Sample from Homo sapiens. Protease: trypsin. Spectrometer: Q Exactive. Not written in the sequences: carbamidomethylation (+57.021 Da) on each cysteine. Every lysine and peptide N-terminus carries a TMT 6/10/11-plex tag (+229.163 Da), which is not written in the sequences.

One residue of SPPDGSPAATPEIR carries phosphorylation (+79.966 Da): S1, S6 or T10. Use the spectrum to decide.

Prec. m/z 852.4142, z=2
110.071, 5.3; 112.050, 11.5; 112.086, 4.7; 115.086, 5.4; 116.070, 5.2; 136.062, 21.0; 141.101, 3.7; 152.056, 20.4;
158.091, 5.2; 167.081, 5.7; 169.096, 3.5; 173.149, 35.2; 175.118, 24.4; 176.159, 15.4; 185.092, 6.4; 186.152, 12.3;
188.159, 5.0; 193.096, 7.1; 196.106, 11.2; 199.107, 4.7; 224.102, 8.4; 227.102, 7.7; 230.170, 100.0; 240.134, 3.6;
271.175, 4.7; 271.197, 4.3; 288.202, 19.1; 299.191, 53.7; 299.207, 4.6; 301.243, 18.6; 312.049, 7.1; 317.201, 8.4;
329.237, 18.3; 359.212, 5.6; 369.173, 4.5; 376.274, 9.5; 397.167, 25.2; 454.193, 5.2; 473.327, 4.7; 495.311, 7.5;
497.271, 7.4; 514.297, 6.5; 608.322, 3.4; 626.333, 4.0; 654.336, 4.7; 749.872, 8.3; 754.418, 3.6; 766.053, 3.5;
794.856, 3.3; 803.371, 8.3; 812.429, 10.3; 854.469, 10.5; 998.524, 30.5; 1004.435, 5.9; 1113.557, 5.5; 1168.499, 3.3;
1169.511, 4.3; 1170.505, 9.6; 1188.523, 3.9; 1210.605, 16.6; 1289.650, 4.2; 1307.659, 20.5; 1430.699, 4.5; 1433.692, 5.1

The answer is S1, corresponding to S(ph)PPDGSPAATPEIR. On the basis of b1 at 397.167, y10 at 998.524 and y13 at 1307.659, the site that fits is S1, not S6. It is S1, and not T10, that fits b1 at 397.167, y10 at 998.524 and y13 at 1307.659.

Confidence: confident
Ions assigned: 230.170 = cleaved tag, 998.524 = y10, 397.167 = b1, 175.118 = y1, 1307.659 = y13, 288.202 = y2, 1210.605 = y12, 854.469 = y8, 497.271 = y4-NH3, 514.297 = y4, 1113.557 = y11, 454.193 = int PPDGS, 158.091 = y1-NH3, 654.336 = y13++, 271.175 = y2-NH3, 112.086 = imm(R-NH3), 369.173 = a1, 1289.650 = y13-H2O, 240.134 = int PAA, 608.322 = b4-H3PO4